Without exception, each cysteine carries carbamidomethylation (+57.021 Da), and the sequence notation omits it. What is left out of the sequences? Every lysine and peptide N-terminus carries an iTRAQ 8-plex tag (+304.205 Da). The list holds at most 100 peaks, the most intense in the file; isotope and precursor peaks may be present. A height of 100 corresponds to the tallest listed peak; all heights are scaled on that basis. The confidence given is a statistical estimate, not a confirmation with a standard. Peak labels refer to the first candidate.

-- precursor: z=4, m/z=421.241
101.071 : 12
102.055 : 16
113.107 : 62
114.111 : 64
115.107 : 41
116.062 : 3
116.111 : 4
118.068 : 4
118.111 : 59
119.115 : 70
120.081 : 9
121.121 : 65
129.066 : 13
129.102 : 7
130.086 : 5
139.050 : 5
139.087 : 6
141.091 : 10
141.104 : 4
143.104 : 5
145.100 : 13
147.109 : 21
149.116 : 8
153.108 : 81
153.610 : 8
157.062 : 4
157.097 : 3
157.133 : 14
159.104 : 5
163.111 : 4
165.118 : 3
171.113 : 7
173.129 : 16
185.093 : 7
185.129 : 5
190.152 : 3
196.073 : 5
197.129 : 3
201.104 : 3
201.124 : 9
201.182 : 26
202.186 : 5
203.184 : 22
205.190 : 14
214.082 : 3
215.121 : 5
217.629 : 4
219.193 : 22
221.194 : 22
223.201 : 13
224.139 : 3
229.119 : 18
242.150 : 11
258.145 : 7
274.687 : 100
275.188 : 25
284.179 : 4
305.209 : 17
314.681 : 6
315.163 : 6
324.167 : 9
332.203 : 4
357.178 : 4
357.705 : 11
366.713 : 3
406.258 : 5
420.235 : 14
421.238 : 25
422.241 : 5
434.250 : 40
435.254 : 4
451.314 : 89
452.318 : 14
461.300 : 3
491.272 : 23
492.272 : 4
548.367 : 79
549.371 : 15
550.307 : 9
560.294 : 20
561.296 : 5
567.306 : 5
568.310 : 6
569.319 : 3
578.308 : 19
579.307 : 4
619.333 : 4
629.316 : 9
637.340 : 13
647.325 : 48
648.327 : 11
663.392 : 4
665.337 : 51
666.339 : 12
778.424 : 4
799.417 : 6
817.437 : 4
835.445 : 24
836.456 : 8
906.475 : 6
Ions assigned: 451.314 is y1; 548.367 is y2; 274.687 is y2++; 663.392 is y3; 332.203 is y3++; 434.250 is b1; 491.272 is b2; 578.308 is b3; 665.337 is b4; 778.424 is b5; 835.445 is b6; 906.475 is b7; 560.294 is b3-H2O; 647.325 is b4-H2O; 817.437 is b6-H2O; 406.258 is a1; 550.307 is a3; 637.340 is a4; 101.071 is internal-GA-CO; 129.066 is internal-GA; 157.133 is internal-AI-CO; 171.113 is internal-IG; 185.129 is internal-AI; 229.119 is internal-ID; 242.150 is internal-IGA; 258.145 is internal-SIG; 102.055 is immonium E; 305.209 is whole tag; 113.107 is reporter ion; 114.111 is reporter ion; 115.107 is reporter ion; 116.111 is reporter ion; 118.111 is reporter ion; 119.115 is reporter ion; 121.121 is reporter ion; 275.188 is y2++ iso1; 435.254 is b1 iso1; 452.318 is y1 iso1; 492.272 is b2 iso1; 549.371 is y2 iso1; 561.296 is b3-H2O iso1; 579.307 is b3 iso1; 648.327 is b4-H2O iso1; 666.339 is b4 iso1; 836.456 is b6 iso1
Candidates:
1. EGSSIGAIDPK (confidence 0.99)
Modified residues: only the fixed ones | Elemental formula: C59[13C]14H124N18[15N]2O24 | Theoretical neutral mass: 1680.9508 Da | Bonds covered: 10 of 10 | Precursor neutral mass: 1680.935 Da | Stretches of unproven order: none

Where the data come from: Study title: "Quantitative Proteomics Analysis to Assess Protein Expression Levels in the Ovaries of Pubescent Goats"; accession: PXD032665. The biological material was derived from Capra hircus. Sample conditions: strain: Anhui white goat; material: ovary; itraq mix: prepubertal and pubertal ovaries. The proteins were cleaved with trypsin. Acquisition instrument: Q Exactive HF.